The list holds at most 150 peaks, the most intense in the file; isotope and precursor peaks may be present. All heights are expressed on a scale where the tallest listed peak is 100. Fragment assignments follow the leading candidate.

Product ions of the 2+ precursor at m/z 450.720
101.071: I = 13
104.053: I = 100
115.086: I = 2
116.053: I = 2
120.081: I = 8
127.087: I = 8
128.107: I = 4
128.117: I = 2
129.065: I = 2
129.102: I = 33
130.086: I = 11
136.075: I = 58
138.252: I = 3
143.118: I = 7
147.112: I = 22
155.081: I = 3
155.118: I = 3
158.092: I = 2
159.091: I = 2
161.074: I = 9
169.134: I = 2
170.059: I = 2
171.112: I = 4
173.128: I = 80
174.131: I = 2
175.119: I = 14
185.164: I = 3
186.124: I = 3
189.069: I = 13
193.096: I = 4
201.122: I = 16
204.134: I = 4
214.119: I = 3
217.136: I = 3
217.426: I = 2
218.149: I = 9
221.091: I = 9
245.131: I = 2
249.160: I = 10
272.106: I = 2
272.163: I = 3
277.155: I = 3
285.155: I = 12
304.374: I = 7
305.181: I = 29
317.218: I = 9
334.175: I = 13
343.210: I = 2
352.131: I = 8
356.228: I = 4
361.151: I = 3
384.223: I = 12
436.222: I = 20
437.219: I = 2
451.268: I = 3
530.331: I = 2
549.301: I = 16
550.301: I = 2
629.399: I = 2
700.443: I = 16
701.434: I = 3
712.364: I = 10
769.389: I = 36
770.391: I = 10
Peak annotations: M immonium at 104.05; y1-H2O at 129.10; y1-NH3 at 130.09; Y immonium at 136.08; y1 at 147.11; a2 at 161.07; b2 at 189.07; int. GY-CO at 193.10; y2-NH3 at 201.12; int. LM-CO at 217.14; y2 at 218.15; int. GY at 221.09; int. LM at 245.13; int. YL-CO at 249.16; int. YL at 277.16; y3 at 305.18; int. GYL at 334.18; b3 at 352.13; y4 at 436.22; y5 at 549.30; y5 M+1 at 550.30; y6 at 712.36; y7 at 769.39; y7 M+1 at 770.39
Assignment: MGYLMSAK
Estimated confidence: 99%
Also possible: none close
PTMs: none
Chemical formula: C39H65N9O11S2
Share of listed intensity explained: 63%
Backbone bonds with an ion: 7 of 7
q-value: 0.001
Protein match: histidinol-phosphate transaminase (PCOR1329_LOCUS10784, A0ABN9QG61)
Residues the ladder does not order: none

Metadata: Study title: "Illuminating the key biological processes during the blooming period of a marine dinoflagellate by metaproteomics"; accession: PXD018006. Organism(s): Prorocentrum donghaiense. Sample details: material: cells (field phytoplankton); setting: coastal sea, dinoflagellate bloom area; extract: tryptic peptides, high-pH reversed-phase fraction. The peptides result from digestion with trypsin. Spectra were recorded on Q Exactive HF using HCD fragmentation.